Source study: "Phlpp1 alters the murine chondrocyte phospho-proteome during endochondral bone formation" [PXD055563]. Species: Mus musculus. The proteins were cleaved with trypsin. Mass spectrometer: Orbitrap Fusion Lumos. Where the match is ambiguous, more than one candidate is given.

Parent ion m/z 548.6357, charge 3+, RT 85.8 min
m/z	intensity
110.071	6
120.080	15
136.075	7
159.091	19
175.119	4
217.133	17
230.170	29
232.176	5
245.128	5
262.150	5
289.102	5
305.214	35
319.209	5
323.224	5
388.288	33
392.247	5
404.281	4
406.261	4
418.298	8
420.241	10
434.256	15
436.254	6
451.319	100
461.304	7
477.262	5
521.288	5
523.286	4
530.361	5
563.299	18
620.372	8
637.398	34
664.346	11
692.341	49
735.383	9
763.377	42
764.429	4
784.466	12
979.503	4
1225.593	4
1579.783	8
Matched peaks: [(451.319, "y1+"), (637.398, "y2+"), (784.466, "y3+"), (434.256, "b1+"), (563.299, "b2+"), (692.341, "b3+"), (763.377, "b4+"), (620.372, "y2-NH3+"), (406.261, "a1+"), (664.346, "a3+"), (735.383, "a4+"), (217.133, "internal PF-CO"), (245.128, "internal PF"), (120.080, "immonium F"), (159.091, "immonium W"), (305.214, "cleaved tag")]
Top hit: [TMTpro]-EEEAPFWK[TMTpro]
Posterior probability: 99%
Could also be: none in contention
Modifications: a TMTpro tag on the N-terminus and a TMTpro tag on K8
Mass error: +0.0 ppm
Share of listed intensity explained: 68%
Organism: Mus musculus
Residues whose order the peaks leave open: none